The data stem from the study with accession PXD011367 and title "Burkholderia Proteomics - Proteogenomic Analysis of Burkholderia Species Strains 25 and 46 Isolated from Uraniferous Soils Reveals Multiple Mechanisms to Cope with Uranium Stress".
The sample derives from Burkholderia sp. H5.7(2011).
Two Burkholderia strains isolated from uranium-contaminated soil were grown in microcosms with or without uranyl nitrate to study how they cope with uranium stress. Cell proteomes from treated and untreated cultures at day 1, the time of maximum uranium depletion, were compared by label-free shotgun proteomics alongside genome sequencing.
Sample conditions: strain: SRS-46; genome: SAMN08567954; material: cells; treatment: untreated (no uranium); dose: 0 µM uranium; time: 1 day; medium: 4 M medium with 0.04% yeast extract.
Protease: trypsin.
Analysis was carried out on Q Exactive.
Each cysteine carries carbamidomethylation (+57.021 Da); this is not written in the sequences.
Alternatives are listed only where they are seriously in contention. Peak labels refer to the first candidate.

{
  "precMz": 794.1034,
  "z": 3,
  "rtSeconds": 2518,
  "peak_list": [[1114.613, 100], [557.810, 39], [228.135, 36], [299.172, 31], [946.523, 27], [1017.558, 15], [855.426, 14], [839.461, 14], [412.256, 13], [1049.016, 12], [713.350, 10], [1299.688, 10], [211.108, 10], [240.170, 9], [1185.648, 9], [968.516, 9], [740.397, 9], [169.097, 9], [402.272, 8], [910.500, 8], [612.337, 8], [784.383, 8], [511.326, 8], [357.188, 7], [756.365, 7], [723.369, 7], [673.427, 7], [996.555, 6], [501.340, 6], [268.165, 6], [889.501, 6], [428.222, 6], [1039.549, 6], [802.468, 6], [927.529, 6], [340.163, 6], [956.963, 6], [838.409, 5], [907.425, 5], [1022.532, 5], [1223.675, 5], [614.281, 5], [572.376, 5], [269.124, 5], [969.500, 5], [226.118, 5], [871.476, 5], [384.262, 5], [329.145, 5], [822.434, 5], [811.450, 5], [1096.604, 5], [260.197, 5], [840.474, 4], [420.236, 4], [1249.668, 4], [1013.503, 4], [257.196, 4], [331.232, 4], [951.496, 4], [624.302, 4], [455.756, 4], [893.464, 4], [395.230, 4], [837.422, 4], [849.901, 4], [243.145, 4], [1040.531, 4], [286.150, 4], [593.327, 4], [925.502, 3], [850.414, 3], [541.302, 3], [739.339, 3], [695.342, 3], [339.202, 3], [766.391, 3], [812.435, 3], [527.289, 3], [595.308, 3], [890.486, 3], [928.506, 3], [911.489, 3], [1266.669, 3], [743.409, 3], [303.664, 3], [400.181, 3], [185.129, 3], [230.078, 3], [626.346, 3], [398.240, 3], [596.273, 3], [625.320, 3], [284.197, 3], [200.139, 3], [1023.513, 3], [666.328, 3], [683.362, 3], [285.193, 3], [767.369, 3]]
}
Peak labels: 1114.613 is y(12); 557.810 is y(12) 2+; 228.135 is b(2); 299.172 is b(3); 946.523 is y(10); 1017.558 is y(11); 839.461 is b(8); 412.256 is b(4); 1299.688 is y(14); 211.108 is b(2)-NH3; 1185.648 is y(13); 740.397 is b(7); 169.097 is internal AP; 402.272 is y(4); 910.500 is b(9); 511.326 is b(5); 357.188 is internal AK(carb)N; 723.369 is b(7)-NH3; 673.427 is y(7); 501.340 is y(5); 889.501 is y(9); 428.222 is internal AK(carb)NA; 802.468 is y(8); 572.376 is y(6); 226.118 is internal PAG; 384.262 is y(4)-H2O; 329.145 is internal VDN; 822.434 is b(8)-NH3; 1096.604 is y(12)-H2O; 260.197 is y(2); 1249.668 is b(12)-NH3; 331.232 is y(3); 893.464 is b(9)-NH3; 395.230 is b(4)-NH3; 243.145 is internal AK(carb); 286.150 is internal K(carb)N; 593.327 is y(13) 2+; 541.302 is b(10) 2+; 812.435 is y(17)-NH3 2+; 928.506 is y(10)-H2O; 1266.669 is b(12); 400.181 is internal DNVA; 185.129 is internal AL; 230.078 is internal DN; 626.346 is b(6); 284.197 is internal ALV; 200.139 is a(2)
Best match: VQALVDNVAK(carb)NAPAGSETAVAALK
Confidence: 90%
Mods: carbamylation on K10
Mass error: +5.3 ppm
Matched intensity: 65%
Bonds covered: 21 of 23
Measured neutral mass: 2379.288 Da
Residues the ladder does not order: V1-Q2, L23-K24